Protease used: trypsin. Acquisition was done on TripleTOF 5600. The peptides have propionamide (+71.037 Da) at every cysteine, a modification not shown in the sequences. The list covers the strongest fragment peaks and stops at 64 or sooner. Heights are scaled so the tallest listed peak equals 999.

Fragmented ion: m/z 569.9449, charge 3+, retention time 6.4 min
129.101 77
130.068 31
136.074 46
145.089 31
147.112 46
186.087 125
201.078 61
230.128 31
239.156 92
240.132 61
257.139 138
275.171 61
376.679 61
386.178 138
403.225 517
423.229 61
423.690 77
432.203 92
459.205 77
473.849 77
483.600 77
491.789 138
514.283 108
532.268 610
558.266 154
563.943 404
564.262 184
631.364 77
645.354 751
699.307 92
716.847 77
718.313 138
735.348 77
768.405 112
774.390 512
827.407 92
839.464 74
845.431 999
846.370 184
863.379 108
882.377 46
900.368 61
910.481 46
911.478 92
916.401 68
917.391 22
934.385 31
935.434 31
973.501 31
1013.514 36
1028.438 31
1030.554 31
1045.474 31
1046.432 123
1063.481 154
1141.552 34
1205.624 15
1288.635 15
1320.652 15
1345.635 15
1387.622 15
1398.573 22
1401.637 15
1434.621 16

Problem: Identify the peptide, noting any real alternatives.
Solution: QKYEEGQAELEGAQK
Confidence: 0.99
Alternative assignments: none

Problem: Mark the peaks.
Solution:
129.101,y1-H2O
136.074,Y immonium
147.112,y1
186.087,internal GQ
240.132,b2-NH3
275.171,y2
403.225,y4
423.229,y8++
423.690,b7-NH3++
432.203,b7++
459.205,b8-NH3++
532.268,y5
563.943,precursor-H2O+++
564.262,precursor-NH3+++
645.354,y6
718.313,b6-NH3
774.390,y7
845.431,y8
846.370,b7-NH3
863.379,b7
916.401,b8-H2O
917.391,b8-NH3
973.501,y9
1045.474,b9-H2O
1046.432,b9-NH3
1063.481,b9
1141.552,y11-H2O
1434.621,y13-NH3

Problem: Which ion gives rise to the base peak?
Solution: The m/z 845.431 peak is y8, meaning the last 8 residues (AELEGAQK), charge 1+.

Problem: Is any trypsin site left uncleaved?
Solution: The missed-cleavage count is 1, with no cut after K2.

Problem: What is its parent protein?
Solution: Myosin-7B (LOC127361202, A0A8P4GME8), residues 1464 to 1478; it is shared, with other genes numbering 19.

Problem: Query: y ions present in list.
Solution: y1, y2, y4, y5, y6, y7, y8 and y9.